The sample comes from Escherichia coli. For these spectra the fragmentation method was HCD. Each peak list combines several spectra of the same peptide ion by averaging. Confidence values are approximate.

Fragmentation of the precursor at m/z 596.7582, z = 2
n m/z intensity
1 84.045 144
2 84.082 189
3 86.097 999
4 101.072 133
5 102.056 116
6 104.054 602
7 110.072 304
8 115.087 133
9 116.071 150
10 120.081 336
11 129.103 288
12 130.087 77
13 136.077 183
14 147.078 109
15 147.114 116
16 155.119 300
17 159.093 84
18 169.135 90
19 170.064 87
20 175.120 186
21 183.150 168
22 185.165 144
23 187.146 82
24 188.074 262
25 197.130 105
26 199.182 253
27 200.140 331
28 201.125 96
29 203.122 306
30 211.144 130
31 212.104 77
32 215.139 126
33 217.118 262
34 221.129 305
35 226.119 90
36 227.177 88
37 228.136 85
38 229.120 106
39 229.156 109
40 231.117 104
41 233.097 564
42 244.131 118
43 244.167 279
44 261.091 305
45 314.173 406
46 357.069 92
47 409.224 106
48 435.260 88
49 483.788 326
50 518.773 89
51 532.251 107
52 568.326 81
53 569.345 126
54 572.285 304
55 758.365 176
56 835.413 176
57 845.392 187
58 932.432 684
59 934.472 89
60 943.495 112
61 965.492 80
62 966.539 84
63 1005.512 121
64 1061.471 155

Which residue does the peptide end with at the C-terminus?
R, that is, arginine.

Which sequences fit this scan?
MESSWYYAR, 99%

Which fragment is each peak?
84.05 → E-H2O immonium
102.06 → E immonium
104.05 → M immonium
136.08 → Y immonium
159.09 → W immonium
175.12 → y1
233.10 → a2
261.09 → b2
409.22 → y3
572.29 → y4
758.37 → y5
845.39 → y6
932.43 → y7
1061.47 → y8

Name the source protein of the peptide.
Leucine--tRNA ligase (leuS, P07813), residues 494 to 502.